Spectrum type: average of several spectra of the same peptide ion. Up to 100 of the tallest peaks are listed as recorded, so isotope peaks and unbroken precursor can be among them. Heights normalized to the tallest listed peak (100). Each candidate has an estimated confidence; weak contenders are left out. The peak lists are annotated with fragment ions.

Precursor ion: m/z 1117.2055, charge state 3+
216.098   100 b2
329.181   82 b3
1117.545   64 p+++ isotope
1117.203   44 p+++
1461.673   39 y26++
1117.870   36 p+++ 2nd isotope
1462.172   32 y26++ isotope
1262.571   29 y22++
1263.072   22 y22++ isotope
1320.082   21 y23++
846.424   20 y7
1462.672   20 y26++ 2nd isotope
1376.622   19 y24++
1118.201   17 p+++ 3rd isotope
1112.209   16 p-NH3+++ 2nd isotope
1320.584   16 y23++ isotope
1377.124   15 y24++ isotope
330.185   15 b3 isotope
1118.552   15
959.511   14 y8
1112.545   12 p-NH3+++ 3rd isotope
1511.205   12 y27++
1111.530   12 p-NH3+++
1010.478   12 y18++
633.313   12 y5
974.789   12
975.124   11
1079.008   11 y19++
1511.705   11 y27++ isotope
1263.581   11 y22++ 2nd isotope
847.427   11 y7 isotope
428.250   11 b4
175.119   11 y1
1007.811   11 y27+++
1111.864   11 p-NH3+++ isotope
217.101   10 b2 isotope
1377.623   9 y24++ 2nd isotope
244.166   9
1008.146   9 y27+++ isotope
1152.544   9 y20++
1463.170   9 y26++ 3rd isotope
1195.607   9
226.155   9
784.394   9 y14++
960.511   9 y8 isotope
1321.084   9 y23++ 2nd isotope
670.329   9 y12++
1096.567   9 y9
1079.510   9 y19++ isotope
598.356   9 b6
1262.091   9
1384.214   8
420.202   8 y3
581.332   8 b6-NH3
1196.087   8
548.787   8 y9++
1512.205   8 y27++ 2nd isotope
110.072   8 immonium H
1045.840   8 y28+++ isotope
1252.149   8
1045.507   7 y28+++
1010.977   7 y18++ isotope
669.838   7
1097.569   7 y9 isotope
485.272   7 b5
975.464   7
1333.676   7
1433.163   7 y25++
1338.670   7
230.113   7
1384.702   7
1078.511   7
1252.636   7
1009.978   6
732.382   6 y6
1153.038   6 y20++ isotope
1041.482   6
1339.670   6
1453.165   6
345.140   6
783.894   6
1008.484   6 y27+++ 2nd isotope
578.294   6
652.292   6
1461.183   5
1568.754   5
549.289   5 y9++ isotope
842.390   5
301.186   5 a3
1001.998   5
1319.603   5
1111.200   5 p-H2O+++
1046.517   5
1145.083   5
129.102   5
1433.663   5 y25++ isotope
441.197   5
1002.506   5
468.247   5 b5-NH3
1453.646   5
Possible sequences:
#1 TNLVGLLDGYFHHEADVEGGQ[+0.9840]HLNVNVMNR [99%]
Matched intensity: 80%
Protein: PFL-like enzyme TdcE (tdcE, P42632)
Protein positions: 688-717
Organism: Escherichia coli

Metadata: The sample was obtained from Escherichia coli. Fragmentation mode: HCD.